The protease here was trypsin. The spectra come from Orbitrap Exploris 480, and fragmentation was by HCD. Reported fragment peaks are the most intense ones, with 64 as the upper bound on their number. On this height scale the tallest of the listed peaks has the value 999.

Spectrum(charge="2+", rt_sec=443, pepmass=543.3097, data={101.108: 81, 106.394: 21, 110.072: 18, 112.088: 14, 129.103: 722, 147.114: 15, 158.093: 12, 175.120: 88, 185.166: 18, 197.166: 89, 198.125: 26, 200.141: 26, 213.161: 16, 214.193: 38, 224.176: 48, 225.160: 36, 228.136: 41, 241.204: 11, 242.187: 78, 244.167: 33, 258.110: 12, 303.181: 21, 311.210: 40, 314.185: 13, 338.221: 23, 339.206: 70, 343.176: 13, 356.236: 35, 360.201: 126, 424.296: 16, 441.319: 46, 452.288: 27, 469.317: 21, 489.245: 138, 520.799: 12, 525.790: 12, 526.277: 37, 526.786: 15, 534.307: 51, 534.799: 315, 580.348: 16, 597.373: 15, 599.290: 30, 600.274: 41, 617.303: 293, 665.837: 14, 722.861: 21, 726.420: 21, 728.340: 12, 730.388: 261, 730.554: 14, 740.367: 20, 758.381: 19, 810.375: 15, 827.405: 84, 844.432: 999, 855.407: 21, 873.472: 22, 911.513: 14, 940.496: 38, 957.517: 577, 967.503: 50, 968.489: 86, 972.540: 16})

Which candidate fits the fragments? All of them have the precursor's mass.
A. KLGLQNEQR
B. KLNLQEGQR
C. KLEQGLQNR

Final answer: B, KLNLQEGQR.

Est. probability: 99%
Fragment matches: 844.432 = y7 | 957.517 = y8 | 534.799 = precursor-NH3^2+ | 617.303 = y5 | 730.388 = y6 | 489.245 = y4 | 360.201 = y3 | 175.120 = y1 | 827.405 = y7-NH3 | 101.108 = a1 | 242.187 = b2 | 339.206 = b3-NH3 | 534.307 = precursor-H2O^2+ | 224.176 = b2-H2O | 441.319 = a4 | 228.136 = internal-LN | 600.274 = y5-NH3 | 214.193 = a2 | 940.496 = y8-NH3 | 225.160 = b2-NH3 | 599.290 = y5-H2O | 452.288 = b4-NH3 | 200.141 = internal-LN-CO | 338.221 = b3-H2O | 726.420 = b6 | 469.317 = b4 | 303.181 = y2 | 580.348 = b5-NH3 | 597.373 = b5 | 112.088 = immonium R-NH3 | 343.176 = y3-NH3 | 158.093 = y1-NH3 | 258.110 = internal-QE